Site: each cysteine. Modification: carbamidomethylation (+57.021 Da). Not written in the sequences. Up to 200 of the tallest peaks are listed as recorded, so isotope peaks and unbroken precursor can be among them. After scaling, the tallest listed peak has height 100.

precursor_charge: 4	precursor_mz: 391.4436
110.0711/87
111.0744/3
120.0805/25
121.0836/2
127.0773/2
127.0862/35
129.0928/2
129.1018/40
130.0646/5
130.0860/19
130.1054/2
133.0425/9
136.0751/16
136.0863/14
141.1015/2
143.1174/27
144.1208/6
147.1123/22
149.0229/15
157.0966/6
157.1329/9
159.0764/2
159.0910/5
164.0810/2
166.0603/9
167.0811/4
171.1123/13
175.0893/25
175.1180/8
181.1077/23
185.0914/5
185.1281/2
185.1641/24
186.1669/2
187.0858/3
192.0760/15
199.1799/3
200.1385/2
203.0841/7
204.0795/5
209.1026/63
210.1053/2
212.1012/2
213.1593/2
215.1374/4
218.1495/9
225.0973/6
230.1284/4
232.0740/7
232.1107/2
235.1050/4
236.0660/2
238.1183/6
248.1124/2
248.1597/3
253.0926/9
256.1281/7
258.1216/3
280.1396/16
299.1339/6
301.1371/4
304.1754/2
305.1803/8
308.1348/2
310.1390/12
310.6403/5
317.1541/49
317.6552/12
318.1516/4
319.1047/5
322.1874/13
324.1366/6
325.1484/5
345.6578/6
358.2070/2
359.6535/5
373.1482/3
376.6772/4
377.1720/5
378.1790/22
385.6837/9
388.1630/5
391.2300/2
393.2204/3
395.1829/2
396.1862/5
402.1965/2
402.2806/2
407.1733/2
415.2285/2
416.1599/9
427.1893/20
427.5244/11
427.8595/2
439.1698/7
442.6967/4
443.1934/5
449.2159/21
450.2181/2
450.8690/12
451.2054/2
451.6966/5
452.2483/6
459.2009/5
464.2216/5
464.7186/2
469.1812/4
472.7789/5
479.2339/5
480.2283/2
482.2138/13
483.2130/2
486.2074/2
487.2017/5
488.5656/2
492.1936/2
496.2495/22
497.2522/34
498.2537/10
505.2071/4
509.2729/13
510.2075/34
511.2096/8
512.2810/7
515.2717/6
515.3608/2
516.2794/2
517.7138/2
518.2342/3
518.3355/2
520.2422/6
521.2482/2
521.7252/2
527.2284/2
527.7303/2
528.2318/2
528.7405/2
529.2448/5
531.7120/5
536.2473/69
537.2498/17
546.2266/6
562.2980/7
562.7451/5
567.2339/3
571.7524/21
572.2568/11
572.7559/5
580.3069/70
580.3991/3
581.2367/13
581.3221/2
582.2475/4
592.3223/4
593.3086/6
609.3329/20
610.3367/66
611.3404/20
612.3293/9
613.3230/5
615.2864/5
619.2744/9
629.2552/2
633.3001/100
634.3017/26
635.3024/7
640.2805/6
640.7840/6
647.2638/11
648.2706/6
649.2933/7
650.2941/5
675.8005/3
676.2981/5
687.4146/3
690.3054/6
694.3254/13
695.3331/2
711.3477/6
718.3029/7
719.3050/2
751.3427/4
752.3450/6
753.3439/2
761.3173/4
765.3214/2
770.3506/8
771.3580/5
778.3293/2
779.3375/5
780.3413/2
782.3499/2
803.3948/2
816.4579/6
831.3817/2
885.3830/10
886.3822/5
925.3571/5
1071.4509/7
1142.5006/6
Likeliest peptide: VIAHAWDHPSACAK (0.99)
Precursor mass error: -0.4 ppm; Intensity explained: 45%; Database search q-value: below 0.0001; Protein's organism: Mytilus edulis
Explained peaks:
y6+ 633.3001
imm(H) 110.0711
y5+ 536.2473
y6++ 317.1541
y1-H2O+ 129.1018
internal-HAWD 510.2075
y6+ M+1 634.3017
a2+ 185.1641
y1+ 147.1123
y3+ 378.1790
y4+ 449.2159
y10++ 571.7524
y11+++ 427.1893
y1-NH3+ 130.0860
y5+ M+1 537.2498
internal-AHA 280.1396
internal-IAH 322.1874
y6++ M+1 317.6552
y12+++ 450.8690
y11+++ M+1 427.5244
y10++ M+1 572.2568
y8+ 885.3830
imm(C(cam)) 133.0425
y7++ 385.6837
internal-PSAC 416.1599
y2+ 218.1495
y7+ 770.3506
internal-HAWD M+1 511.2096
y9+ 1071.4509
internal-WDH 439.1698
internal-PSA 256.1281
y6+ M+2 635.3024
y11++ 640.2805
y10+ 1142.5006
y7-H2O+ 752.3450
internal-PSA-H2O 238.1183
y11++ M+1 640.7840
internal-SAC 319.1047
y8++ 443.1934
imm(W) 159.0910
y10-H2O++ 562.7451
y10++ M+2 572.7559
y8+ M+1 886.3822
y6-H2O+ 615.2864
y7-NH3++ 377.1720
y7+ M+1 771.3580
y7-H2O++ 376.6772
imm(H) M+1 111.0744
internal-IAHA 393.2204
y5-H2O+ 518.2342
internal-AWD 373.1482
y12++ 675.8005
y7-H2O+ M+1 753.3439
y9-H2O++ 527.2284
y1-H2O+ M+1 130.1054
y11+++ M+2 427.8595
internal-HAW 395.1829
b2+ 213.1593
y12+++ M+1 451.2054
y9-H2O++ M+1 527.7303
y13+++ 488.5656
a2+ M+1 186.1669
y4+ M+1 450.2181
y9-H2O++ M+2 528.2318
y2-H2O+ 200.1385

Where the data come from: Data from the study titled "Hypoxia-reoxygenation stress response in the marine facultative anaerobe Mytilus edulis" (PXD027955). Taxon: Mytilus edulis. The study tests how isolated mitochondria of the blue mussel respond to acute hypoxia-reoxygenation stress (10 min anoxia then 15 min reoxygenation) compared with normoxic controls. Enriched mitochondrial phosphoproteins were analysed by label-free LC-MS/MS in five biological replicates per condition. Conditions of this sample: material: digestive gland mitochondria; extract: phosphoprotein enrichment; treatment: hypoxia-reoxygenation (10 min anoxia, 15 min reoxygenation). Proteolysis was carried out with trypsin. The measurements were made on Q Exactive.